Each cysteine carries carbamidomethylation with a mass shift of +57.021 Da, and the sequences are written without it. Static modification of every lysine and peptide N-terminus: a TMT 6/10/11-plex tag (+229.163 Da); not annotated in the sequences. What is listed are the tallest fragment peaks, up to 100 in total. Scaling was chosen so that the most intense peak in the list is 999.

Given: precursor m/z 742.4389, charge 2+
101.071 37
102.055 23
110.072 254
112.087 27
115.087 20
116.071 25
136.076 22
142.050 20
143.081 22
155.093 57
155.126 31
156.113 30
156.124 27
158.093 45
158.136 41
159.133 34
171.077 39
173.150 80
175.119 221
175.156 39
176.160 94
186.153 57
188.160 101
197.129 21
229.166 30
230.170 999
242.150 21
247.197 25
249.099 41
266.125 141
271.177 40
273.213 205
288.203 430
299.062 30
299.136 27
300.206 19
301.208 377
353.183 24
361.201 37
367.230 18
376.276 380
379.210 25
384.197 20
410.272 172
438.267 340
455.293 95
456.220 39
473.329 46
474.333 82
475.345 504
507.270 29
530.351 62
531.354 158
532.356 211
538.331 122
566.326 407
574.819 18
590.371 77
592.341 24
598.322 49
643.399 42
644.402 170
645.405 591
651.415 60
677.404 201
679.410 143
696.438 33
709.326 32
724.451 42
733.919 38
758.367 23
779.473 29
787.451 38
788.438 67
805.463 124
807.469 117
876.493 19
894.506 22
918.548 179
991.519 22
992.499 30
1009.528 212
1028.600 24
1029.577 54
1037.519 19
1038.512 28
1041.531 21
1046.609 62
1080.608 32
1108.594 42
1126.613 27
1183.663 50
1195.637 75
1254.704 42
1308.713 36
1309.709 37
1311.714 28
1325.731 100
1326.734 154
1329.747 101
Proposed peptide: AHQLQSDVK - very strong, 99%
Modifications: only the fixed ones
Explained intensity: 58%
Labelled peaks:
- whole tag, 230.170
- y2, 475.345
- b3, 566.326
- y1, 376.276
- b1, 301.208
- b2, 438.267
- imm H, 110.072
- b7, 1009.528
- a1, 273.213
- y4, 677.404
- y6, 918.548
- a2, 410.272
- b4, 679.410
- internal-HQ, 266.125
- y5, 805.463
- a3, 538.331
- b5, 807.469
- y3, 590.371
- y5-NH3, 788.438
- y7, 1046.609
- a4, 651.415
- y7-NH3, 1029.577
- y8, 1183.663
- b8, 1108.594
- p-NH3(2+), 733.919
- y5-H2O, 787.451
- imm Q, 101.071
- a8, 1080.608
- b7-NH3, 992.499
- internal-HQLQ, 507.270
- a5, 779.473
- internal-HQL, 379.210
- y8(2+), 592.341
- y7-H2O, 1028.600
- b6, 894.506
- b7-H2O, 991.519
- internal-QL, 242.150
- b6-H2O, 876.493

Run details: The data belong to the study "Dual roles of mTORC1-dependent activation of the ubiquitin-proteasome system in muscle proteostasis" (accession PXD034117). Sample species: Mus musculus. Conditions of this sample: material: skeletal muscle. The peptides result from digestion with trypsin. Mass spectrometer used: Q Exactive HF.